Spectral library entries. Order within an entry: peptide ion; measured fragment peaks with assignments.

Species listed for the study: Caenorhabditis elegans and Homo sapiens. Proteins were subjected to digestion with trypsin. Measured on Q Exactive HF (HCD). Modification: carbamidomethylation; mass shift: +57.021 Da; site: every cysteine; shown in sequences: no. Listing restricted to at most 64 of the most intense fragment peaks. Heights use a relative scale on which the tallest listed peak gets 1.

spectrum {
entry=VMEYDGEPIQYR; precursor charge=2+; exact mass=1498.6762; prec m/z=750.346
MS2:
110.072 0.26 | 120.081 0.17 | 129.066 0.15 | 129.102 0.26 | 130.086 0.12 | 136.076 0.74 (imm. Y) | 146.092 0.21 | 147.113 0.25
155.118 0.63 | 157.134 0.13 | 171.113 0.13 | 175.119 0.38 (y1) | 185.129 0.12 | 187.108 0.28 | 187.144 0.14 | 189.087 0.13
201.123 0.12 | 203.121 1.00 (a2) | 211.121 0.13 | 215.103 0.24 | 217.082 0.38 | 231.116 0.54 (b2) | 233.096 0.12 | 239.114 0.38
240.098 0.38 | 247.107 0.12 | 257.124 0.30 | 261.091 0.24 | 284.171 0.14 | 300.119 0.23 | 311.137 0.11 | 318.130 0.23
325.188 0.12 | 338.183 0.13 (y2) | 352.198 0.14 | 353.181 0.32 | 360.156 0.23 (b3) | 378.166 0.29 | 395.683 0.12 | 409.218 0.13
410.204 0.43 | 437.223 0.17 | 533.305 0.32 | 629.400 0.13 | 648.334 0.10 | 653.301 0.13 | 676.379 0.88 (y5) | 680.373 0.32
741.390 0.43 | 790.362 0.22 | 794.418 0.10 | 861.398 0.29 | 862.439 0.56 (y7) | 873.445 0.79 | 941.490 0.17 | 960.476 0.62
974.482 0.19 | 977.471 0.34 (y8) | 1073.555 0.12 | 1121.547 0.12 | 1130.582 0.48 | 1140.535 0.38 (y9) | 1243.666 0.40 | 1269.576 0.34 (y10)
}
Estimated confidence: very high, 99%

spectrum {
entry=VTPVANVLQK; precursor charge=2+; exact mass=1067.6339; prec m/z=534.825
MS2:
74.061 0.09 (imm. T) | 84.045 0.19 (imm. Q-NH3) | 84.081 0.32 (imm. K-NH3) | 86.097 1.00 (imm. L/I) | 87.056 0.07 (imm. N) | 88.040 0.06 | 101.072 0.17 (imm. Q) | 102.055 0.16
110.072 0.39 | 112.087 0.07 | 115.087 0.06 | 120.081 0.25 | 128.082 0.06 | 128.107 0.18 | 129.066 0.06 | 129.103 0.40 (y1-H2O)
130.086 0.26 (y1-NH3) | 136.076 0.35 | 147.113 0.39 (y1) | 157.097 0.06 | 158.093 0.06 | 159.078 0.08 | 169.134 0.66 | 171.113 0.09
173.129 0.43 (a2) | 175.119 0.32 | 181.097 0.06 | 183.113 0.06 (b2-H2O) | 183.149 0.07 | 185.092 0.05 | 185.165 0.06 | 187.071 0.06
187.107 0.08 | 187.144 0.09 | 197.128 0.32 | 199.108 0.09 | 201.124 0.30 (b2) | 210.050 0.06 | 213.087 0.06 | 214.119 0.06
215.139 0.14 | 216.121 0.13 | 240.134 0.06 | 242.149 0.06 | 243.134 0.06 | 257.160 0.07 (y2-H2O) | 258.145 0.14 (y2-NH3) | 260.196 0.06
265.118 0.07 | 268.164 0.05 (PVA internal) | 275.172 0.10 (y2) | 285.158 0.11 (VAN internal) | 293.114 0.08 | 382.209 0.12 (PVAN internal) | 388.258 0.11 (y3) | 398.242 0.08 (ANVL internal)
403.215 0.05 | 434.766 0.37 (y8++) | 481.281 0.15 (PVANV internal) | 594.362 0.05 (PVANVL internal) | 601.366 0.08 (y5) | 672.406 0.42 (y6) | 771.471 0.16 (y7) | 868.525 0.16 (y8)
}
Estimated confidence: very high, 99%

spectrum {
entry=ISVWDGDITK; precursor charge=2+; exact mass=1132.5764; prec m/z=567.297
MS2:
84.045 0.07 | 84.081 0.13 (imm. K-NH3) | 86.097 1.00 (imm. L/I) | 87.056 0.04 | 101.071 0.06 | 102.055 0.09 | 110.072 0.28 | 113.071 0.13
115.087 0.04 | 120.081 0.62 | 127.087 0.05 | 129.103 0.19 (y1-H2O) | 130.087 0.11 (y1-NH3) | 136.076 0.16 | 143.118 0.11 | 147.113 0.19 (y1)
155.081 0.04 | 157.134 0.04 | 158.093 0.05 | 159.076 0.07 | 159.092 0.13 (imm. W) | 159.113 0.08 (SV-CO internal) | 161.074 0.04 | 171.113 0.08
171.150 0.04 | 173.093 0.06 | 173.129 0.16 (a2) | 175.119 0.16 | 183.113 0.08 (b2-H2O) | 185.165 0.04 | 187.071 0.07 | 187.108 0.04 (SV internal)
197.129 0.05 (IT-H2O internal) | 199.181 0.08 | 201.124 0.21 (b2) | 210.051 0.04 | 215.139 0.04 (IT internal) | 217.100 0.05 | 219.150 0.09 | 225.098 0.04
227.175 0.04 | 229.115 0.06 | 235.107 0.11 | 242.149 0.05 | 244.165 0.04 | 248.161 0.09 (y2) | 257.162 0.04 | 258.146 0.05 (y5-H2O++)
263.102 0.18 | 275.171 0.04 | 282.182 0.07 (b3-H2O) | 317.193 0.07 | 334.139 0.08 | 361.246 0.05 (y3) | 371.192 0.04 | 388.257 0.06
409.191 0.04 (y7-NH3++) | 416.262 0.05 | 474.161 0.06 (WDGD internal) | 533.295 0.10 (y5) | 648.323 0.13 (y6) | 834.399 0.17 (y7) | 933.472 0.05 (y8) | 1020.503 0.10 (y9)
}
Estimated confidence: very high, 99%